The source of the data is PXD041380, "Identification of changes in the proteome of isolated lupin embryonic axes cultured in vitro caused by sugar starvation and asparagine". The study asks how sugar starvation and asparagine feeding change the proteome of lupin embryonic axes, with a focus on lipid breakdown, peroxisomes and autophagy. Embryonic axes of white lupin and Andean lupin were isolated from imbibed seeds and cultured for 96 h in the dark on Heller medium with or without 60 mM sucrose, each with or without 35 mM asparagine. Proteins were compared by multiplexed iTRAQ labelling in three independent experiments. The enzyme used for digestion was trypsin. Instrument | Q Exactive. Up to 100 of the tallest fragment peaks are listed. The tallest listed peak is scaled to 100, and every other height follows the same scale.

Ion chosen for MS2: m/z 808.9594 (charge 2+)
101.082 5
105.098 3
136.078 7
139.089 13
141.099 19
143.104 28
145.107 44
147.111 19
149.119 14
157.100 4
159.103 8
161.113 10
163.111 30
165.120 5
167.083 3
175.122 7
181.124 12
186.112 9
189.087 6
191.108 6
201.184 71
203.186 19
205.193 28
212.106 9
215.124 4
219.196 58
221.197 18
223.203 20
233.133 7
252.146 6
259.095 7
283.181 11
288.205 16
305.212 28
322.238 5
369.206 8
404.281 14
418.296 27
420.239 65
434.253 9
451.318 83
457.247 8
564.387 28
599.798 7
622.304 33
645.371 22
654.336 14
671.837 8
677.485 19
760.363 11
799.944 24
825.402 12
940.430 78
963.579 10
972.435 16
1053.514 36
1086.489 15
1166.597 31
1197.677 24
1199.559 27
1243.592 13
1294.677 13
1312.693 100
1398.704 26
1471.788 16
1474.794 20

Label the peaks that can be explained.
451.318 → y_1
677.485 → y_3
963.579 → y_6
1197.677 → y_8
420.239 → b_1
654.336 → b_3
825.402 → b_5
940.430 → b_6
1053.514 → b_7
1166.597 → b_8
305.212 → whole tag

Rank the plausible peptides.
(itraq8)-DSFGNDIIK(itraq8)
Confidence: secure, 98%

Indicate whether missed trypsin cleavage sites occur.
No missed sites.

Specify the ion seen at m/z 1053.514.
m/z 1053.514 is b_7: the first 7 residues (DSFGNDI), charge 1+.